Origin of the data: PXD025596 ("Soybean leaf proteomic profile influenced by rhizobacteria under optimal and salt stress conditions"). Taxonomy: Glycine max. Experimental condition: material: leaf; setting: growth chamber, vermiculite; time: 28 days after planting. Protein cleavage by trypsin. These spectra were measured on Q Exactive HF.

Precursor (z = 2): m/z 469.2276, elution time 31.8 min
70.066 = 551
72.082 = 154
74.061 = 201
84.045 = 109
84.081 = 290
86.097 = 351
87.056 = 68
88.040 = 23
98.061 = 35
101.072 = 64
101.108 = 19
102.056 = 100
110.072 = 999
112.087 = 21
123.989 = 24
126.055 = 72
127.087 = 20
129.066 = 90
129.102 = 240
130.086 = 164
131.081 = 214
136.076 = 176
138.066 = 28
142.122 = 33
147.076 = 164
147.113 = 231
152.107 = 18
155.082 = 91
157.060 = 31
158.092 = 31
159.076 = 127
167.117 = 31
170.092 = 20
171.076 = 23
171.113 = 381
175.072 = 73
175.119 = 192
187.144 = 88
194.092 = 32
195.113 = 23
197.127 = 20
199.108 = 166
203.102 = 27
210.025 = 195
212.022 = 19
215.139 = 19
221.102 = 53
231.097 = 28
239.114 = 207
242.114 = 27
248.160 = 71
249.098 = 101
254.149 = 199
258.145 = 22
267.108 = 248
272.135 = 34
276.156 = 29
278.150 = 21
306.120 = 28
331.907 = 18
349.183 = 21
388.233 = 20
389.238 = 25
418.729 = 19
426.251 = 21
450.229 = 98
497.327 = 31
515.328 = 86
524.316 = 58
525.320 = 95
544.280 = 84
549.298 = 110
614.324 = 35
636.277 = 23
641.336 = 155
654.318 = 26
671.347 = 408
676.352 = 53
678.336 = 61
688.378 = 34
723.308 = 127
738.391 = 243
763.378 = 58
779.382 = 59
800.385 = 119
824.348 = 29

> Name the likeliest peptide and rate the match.
HEGPEVNR
Estimated confidence: 0.99
Close rivals: none

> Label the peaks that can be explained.
  70.066 Imm-P
  72.082 Imm-V
  84.045 Imm-E-H2O
  87.056 Imm-N
  102.056 Imm-E
  110.072 Imm-H
  112.087 Imm-R-NH3
  158.092 y(1)-NH3
  175.119 y(1)
  239.114 a(2)
  249.098 b(2)-H2O
  267.108 b(2)
  272.135 y(2)-NH3
  306.120 b(3)-H2O
  388.233 y(3)
  614.324 y(5)
  654.318 y(6)-NH3
  671.347 y(6)
  800.385 y(7)

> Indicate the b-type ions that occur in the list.
b2.